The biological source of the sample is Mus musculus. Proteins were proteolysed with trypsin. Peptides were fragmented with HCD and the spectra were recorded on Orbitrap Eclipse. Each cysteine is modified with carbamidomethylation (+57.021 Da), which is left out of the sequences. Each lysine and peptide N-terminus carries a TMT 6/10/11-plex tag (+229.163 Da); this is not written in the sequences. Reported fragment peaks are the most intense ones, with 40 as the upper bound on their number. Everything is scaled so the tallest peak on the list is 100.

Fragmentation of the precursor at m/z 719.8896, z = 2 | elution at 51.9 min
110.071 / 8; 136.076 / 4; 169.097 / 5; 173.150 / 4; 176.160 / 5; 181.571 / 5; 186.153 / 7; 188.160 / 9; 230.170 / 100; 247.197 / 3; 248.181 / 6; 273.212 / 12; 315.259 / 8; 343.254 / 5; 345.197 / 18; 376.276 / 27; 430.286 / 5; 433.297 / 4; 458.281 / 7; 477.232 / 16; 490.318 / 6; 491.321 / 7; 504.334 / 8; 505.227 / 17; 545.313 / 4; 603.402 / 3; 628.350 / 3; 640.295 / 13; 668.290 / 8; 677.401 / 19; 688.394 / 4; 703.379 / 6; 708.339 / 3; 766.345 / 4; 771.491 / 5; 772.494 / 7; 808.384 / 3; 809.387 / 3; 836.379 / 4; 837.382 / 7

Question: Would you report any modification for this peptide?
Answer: No reportable modification.

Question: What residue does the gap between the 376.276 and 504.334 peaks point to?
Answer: The gap equals 128.058 and corresponds to glutamine (Q), which has a residue mass of 128.059.

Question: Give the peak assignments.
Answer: 376.276 (y1 +K), 504.334 (y2 +Q), 603.402 (y3 +V), 771.491 (y5 +PA), 345.197 (b1 +D), 505.227 (b2 +C), 668.290 (b3 +Y), 836.379 (b5 +PA), 477.232 (a2), 640.295 (a3), 808.384 (a5), 136.076 (Imm-Y), 230.170 (tag ion)

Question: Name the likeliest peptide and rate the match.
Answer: DCYPAVQK, probability 0.99

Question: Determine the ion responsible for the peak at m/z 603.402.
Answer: m/z 603.402 is assigned as y3, that is, the last 3 residues (VQK), charge 1+.